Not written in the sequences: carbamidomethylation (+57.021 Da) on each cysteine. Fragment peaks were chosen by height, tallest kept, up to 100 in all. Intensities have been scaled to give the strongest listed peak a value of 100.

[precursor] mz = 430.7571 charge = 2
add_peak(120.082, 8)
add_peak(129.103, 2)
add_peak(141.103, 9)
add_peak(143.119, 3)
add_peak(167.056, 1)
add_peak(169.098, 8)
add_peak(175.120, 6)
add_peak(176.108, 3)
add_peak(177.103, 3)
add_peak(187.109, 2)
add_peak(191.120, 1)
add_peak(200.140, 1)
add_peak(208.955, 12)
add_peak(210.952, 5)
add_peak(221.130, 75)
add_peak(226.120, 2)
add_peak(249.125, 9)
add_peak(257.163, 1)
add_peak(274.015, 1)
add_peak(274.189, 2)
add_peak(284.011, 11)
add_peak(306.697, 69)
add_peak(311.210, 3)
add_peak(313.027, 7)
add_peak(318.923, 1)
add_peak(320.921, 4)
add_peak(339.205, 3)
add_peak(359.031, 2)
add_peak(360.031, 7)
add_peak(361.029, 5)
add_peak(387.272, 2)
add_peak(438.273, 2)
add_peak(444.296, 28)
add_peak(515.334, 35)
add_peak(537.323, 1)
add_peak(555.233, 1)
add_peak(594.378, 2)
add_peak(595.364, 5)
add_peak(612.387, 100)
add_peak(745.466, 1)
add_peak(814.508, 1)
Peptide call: TFPAGIVR
How sure: 0.99
PTMs: none | Cleavages seen: 6 of 7 | Protein: F-BAR domain only protein 1 (FCHO1, O14526) | Species: Homo sapiens
Peaks accounted for:
- 120.082: Imm-F
- 141.103: PA-CO internal
- 169.098: PA internal
- 175.120: y1
- 221.130: a2
- 226.120: PAG internal
- 249.125: b2
- 257.163: y2-NH3
- 274.189: y2
- 306.697: y6++
- 339.205: PAGI internal
- 387.272: y3
- 438.273: PAGIV internal
- 444.296: y4
- 515.334: y5
- 595.364: y6-NH3
- 612.387: y6

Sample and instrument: Source organism: Homo sapiens. Fragmentation method: HCD.